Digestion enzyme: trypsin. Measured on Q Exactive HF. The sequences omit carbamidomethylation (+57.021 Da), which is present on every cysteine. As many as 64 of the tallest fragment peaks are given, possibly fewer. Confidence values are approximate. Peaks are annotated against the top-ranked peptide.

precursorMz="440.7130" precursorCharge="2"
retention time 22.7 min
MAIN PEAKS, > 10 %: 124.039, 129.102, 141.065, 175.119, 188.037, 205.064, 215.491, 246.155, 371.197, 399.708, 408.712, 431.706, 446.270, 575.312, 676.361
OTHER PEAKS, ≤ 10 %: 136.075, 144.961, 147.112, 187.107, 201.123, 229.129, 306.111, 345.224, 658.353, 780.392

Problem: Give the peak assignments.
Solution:
175.119 → y1+
246.155 → y2+
345.224 → y3+
446.270 → y4+
575.312 → y5+
676.361 → y6+
205.064 → b2+
306.111 → b3+
229.129 → y2-NH3+
658.353 → y6-H2O+
141.065 → b2-CH4SO+
408.712 → precursor-CH4SO++
431.706 → precursor-H2O++
201.123 → internal-TV

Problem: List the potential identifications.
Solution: GM[Oxidation]TETVAR
Confidence: high, 99%

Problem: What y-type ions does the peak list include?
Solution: y1, y2, y3, y4, y5 and y6.

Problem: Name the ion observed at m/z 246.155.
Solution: At m/z 246.155 the ion is y2+, which denotes the last 2 residues (AR), charge 1+.